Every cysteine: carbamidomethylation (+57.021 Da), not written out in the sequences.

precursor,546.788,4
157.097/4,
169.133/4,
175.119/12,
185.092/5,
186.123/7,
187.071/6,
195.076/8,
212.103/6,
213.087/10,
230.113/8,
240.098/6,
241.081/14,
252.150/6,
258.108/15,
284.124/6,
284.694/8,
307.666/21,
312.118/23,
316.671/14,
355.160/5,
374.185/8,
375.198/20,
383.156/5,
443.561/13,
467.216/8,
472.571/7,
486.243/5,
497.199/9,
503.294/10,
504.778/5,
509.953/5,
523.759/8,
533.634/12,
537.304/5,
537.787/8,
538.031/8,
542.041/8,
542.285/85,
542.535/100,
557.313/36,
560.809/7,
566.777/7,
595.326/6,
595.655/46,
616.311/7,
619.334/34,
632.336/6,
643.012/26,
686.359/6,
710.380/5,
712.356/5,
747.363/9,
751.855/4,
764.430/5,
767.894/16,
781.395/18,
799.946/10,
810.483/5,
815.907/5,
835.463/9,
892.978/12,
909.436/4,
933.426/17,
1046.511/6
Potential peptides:
- QEAADAALRVLIGEN(+0.98)EKAER | very strong
Modifications: deamidation on N15
Theoretical neutral mass: 2183.1182 Da
Matched intensity: 78%
Bonds covered: 13 of 19
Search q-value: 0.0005
Protein: Double-stranded RNA-specific adenosine deaminase (ADAR, P55265)
Position in protein: 782-801
Order not shown by the fragments: Q1-E2, L8-L11, G13-E14, A18-E19
Identified fragments:
y1	175.119
int. AD	187.071
a2	230.113
b2-H2O	240.098
b2-NH3	241.081
y4^2	252.150
b2	258.108
y5-H2O^2	307.666
b3-NH3	312.118
y5^2	316.671
y6^2	374.185
y3	375.198
b4-NH3	383.156
y8^2	467.216
b5-H2O	497.199
y4	503.294
y13^3	509.953
y9^2	523.759
y14^3	533.634
precursor-H2O^4	542.285
precursor-NH3^4	542.535
y15^3	557.313
b11-H2O^2	560.809
y16^3	595.655
y17^3	619.334
y5	632.336
y18^3	643.012
b14-H2O^2	710.380
y6	747.363
y13^2	764.430
b15-H2O^2	767.894
y14^2	799.946
y15^2	835.463
y16^2	892.978
b9-NH3	909.436
y8	933.426
y9	1046.511

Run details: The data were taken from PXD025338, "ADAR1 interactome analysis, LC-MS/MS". The origin of the sample is Homo sapiens. Conditions of this sample: strain: HEK-293T; material: cells. Digestion: trypsin. Instrument = Q Exactive; fragmentation = HCD.